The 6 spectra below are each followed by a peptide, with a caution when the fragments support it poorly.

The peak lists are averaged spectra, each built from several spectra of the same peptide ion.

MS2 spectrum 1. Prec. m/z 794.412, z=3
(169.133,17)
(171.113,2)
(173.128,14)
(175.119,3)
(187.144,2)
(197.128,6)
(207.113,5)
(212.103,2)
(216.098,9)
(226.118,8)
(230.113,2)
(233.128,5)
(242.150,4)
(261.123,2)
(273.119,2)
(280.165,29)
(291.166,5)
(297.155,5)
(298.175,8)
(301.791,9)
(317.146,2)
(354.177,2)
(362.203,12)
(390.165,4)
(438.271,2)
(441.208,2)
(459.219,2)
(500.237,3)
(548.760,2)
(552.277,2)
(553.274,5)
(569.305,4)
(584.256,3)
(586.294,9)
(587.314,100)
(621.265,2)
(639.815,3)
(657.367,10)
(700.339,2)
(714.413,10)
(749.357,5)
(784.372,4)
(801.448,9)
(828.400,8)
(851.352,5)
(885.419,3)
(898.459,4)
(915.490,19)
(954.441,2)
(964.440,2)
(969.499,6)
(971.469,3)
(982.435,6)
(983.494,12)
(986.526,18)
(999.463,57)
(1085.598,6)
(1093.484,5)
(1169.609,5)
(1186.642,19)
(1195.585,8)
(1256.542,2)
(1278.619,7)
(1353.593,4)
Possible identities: {"SQTVHFQGNPVTVANSI(+14.02)PQAGSK": 0.99}
Molecular formula: C103H165N31O34
Bonds covered: 17 of 22
Peaks accounted for: y6 = 587.314; b9 = 999.463; int(PVT-H2O) = 280.165; y9 = 915.490; y12 = 1186.642; y10 = 986.526; int(PV-CO) = 169.133; y4 = 362.203; y7 = 714.413; y8 = 801.448; b2 = 216.098; b11 = 1195.585; int(PVT) = 298.175; b7 = 828.400; int(PQ) = 226.118; b12-H2O = 1278.619; y10-NH3 = 969.499; y11 = 1085.598; b9-NH3 = 982.435; int(PV) = 197.128; y3 = 291.166; b5 = 553.274; int(PQA) = 297.155; y12-NH3 = 1169.609; y6-H2O = 569.305; y9-NH3 = 898.459; b8 = 885.419; a9 = 971.469; b12-H2O 2+ = 639.815; b9 2+ = 500.237; b10 2+ = 548.760; int(NP) = 212.103; int(PQAG) = 354.177; b6 = 700.339; int(VA) = 171.113; int(ANS) = 273.119; int(PQAGS) = 441.208; b3 = 317.146; int(QT) = 230.113

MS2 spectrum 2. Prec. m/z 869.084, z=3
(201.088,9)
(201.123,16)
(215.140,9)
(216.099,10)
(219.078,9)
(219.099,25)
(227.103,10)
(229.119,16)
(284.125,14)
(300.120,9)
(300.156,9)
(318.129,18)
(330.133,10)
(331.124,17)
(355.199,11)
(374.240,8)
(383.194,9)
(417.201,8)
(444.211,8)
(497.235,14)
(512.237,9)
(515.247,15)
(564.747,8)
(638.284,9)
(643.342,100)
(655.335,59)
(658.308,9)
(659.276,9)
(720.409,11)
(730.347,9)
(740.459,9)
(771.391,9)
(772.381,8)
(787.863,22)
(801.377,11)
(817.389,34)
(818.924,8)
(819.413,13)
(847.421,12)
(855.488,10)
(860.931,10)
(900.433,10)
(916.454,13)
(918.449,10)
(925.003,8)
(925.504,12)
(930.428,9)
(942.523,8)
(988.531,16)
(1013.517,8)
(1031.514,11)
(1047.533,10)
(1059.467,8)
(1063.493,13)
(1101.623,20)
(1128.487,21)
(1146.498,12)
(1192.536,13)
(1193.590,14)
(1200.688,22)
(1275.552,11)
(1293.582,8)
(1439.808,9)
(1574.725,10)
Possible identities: {"TTDVTGTIELPEGVEM(+15.99)VM(+43.01)PGDNIK": 0.90}
Molecular formula: C109H181N27O42S2
Bonds covered: 10 of 23
Peaks accounted for: y6 = 643.342; y7 = 817.389; y14 2+ = 787.863; b3 = 318.129; int(PEG) = 284.125; int(PGDNI) = 497.235; y8 = 916.454; y10 = 1192.536; y9 = 1063.493; b10 = 1031.514; b9-H2O = 900.433; b9 = 918.449; y14 = 1574.725; int(PEGVEM(+15.99)) = 659.276; b3-H2O = 300.120; b7-H2O = 658.308; int(PEGV) = 383.194; int(PEGVE) = 512.237; b8-H2O = 771.391; b10-H2O = 1013.517; y3 = 374.240; b8-H2O iso1 = 772.381; b4 = 417.201

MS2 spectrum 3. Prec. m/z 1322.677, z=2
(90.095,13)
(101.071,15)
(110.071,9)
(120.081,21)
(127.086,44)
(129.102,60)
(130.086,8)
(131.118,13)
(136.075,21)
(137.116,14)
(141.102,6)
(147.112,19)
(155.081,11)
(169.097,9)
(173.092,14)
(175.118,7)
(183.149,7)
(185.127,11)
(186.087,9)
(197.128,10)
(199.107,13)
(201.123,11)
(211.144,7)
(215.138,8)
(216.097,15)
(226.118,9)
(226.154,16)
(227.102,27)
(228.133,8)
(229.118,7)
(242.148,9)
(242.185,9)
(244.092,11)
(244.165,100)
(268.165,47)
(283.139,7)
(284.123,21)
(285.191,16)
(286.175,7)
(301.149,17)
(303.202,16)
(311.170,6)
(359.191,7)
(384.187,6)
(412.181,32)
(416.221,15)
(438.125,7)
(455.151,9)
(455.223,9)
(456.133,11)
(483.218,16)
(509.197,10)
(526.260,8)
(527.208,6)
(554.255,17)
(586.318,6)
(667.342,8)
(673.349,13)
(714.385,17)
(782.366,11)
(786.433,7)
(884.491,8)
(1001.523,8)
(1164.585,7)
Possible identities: {"ATLKPE(+43.99)GQAALDQLYSQLSNLDPK": 0.90}
Molecular formula: C115H186N30O41
Bonds covered: 10 of 23
Peaks accounted for: y2 = 244.165; y1-H2O = 129.102; b3-H2O = 268.165; Y immonium = 136.075; y1 = 147.112; y2-H2O = 226.154; Q immonium = 101.071; b2 = 173.092; y6 = 673.349; b2-H2O = 155.081; y9 = 1001.523; y1-NH3 = 130.086; y3 = 359.191; y7 = 786.433; y10 = 1164.585; b3 = 286.175; int(PE(+43.99)GQA) = 527.208; y5 = 586.318

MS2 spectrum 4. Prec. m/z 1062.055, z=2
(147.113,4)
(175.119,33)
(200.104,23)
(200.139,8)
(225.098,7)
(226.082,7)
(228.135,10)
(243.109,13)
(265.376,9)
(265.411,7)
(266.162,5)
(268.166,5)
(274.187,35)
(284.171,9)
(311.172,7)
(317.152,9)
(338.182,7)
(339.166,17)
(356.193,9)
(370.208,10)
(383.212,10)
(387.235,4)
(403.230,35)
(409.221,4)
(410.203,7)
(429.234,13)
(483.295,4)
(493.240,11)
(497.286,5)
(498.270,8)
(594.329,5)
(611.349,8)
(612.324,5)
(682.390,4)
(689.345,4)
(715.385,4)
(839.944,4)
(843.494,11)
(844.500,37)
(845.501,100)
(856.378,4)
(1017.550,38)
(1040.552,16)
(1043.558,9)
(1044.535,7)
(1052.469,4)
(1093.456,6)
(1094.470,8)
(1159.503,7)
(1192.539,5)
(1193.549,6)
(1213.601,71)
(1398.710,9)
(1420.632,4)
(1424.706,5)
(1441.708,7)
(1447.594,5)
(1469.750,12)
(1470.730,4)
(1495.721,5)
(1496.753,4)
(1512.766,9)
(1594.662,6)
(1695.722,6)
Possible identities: {"AQVAQIAGK(+43.01)PSSEVSMIHAR": 0.90}
Molecular formula: C89H151N29O29S
Bonds covered: 9 of 19
Peaks accounted for: y11 = 1213.601; y19-H2O 2+ = 1017.550; y1 = 175.119; b2 = 200.104; b4 = 370.208; y3 = 383.212; int(K(+43.01)PS) = 356.193; y14 = 1512.766; b5 = 498.270; b6 = 611.349; y13 = 1441.708; int(K(+43.01)PS-H2O) = 338.182; y13-NH3 = 1424.706; b6-NH3 = 594.329; y14-NH3 = 1495.721; b15 = 1496.753; b7 = 682.390

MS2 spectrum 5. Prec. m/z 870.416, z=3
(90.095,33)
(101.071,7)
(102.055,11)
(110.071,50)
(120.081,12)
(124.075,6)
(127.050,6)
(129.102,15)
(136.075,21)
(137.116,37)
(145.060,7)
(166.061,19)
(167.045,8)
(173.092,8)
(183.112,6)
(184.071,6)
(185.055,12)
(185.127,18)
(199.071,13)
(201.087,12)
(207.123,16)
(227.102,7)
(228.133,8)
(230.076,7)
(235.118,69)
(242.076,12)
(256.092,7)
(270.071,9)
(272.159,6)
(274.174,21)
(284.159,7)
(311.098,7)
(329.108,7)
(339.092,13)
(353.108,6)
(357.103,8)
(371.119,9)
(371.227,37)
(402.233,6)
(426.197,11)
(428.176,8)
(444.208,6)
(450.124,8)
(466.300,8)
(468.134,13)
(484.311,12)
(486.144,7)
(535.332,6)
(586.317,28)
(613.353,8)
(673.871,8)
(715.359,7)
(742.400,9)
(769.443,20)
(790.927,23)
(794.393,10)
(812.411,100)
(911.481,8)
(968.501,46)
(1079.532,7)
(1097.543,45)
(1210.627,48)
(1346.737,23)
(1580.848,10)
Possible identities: {"NN(+0.98)GSEVQSLDPHK(+0.98)IEGVPESNISR(+0.98)": 0.55, "another sequence or form": 0.45}
Peaks accounted for: H immonium = 110.071; E immonium = 102.055; b3-NH3 = 270.071; b4-NH3 = 357.103; Q immonium = 101.071; b2 = 230.076; b5-NH3 = 486.144

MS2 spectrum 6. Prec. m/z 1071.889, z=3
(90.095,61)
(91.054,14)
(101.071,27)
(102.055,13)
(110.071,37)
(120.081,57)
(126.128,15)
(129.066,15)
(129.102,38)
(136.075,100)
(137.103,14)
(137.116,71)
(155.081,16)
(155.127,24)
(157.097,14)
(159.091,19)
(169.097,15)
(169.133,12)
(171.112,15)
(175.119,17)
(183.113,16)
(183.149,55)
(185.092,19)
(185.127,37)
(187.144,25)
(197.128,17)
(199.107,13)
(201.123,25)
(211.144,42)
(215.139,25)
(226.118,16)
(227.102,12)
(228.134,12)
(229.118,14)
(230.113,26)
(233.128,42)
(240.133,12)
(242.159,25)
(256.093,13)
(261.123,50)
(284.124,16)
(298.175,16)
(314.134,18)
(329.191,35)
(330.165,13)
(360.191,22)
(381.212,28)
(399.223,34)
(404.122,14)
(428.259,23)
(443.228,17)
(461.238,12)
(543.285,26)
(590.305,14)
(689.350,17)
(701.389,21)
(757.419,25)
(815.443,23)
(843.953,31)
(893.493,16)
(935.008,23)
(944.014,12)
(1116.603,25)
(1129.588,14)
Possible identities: unidentified

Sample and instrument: Material from Escherichia coli was analysed. Fragmented using HCD.